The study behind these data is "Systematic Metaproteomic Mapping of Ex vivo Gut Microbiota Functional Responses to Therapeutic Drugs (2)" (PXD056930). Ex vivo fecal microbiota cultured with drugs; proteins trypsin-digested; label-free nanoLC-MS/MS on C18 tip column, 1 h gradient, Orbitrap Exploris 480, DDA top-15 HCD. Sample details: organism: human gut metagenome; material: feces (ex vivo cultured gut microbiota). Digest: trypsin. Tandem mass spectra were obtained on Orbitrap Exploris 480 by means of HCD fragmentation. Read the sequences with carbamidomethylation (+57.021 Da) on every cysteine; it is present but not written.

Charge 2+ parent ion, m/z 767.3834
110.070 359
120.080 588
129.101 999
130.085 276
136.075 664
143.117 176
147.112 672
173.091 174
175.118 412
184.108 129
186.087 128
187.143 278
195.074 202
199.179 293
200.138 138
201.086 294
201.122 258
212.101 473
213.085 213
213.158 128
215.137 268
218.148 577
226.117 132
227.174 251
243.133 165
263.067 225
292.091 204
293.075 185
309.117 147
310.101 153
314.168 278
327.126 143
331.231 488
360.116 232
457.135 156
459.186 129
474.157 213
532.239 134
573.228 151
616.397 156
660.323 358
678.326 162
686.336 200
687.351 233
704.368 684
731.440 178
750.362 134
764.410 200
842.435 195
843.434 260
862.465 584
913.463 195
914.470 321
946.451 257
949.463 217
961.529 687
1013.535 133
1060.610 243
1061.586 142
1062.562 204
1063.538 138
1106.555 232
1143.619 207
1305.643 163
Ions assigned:
147.11	y1
218.15	y2
331.23	y3
616.40	y6
862.47	y8
961.53	y9
212.10	b2
327.13	b3
474.16	b4
573.23	b5
129.10	y1-H2O
130.09	y1-NH3
200.14	y2-H2O
201.12	y2-NH3
195.07	b2-NH3
309.12	b3-H2O
310.10	b3-NH3
457.14	b4-NH3
184.11	a2
459.19	int(PDM[Oxidation]V)
Peptide matches:
  NPDM[Oxidation]VVMDTAIIAK - 99%
Elemental formula: C65H112N16O22S2; Calculated mass: 1532.7579 Da; Error: -3.7 ppm; Explained intensity: 38%; Cleavages seen: 9 of 13; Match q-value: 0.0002; Neutral mass: 1532.752 Da; Stretches of unproven order: N1-P2, M7-D8, T9-I11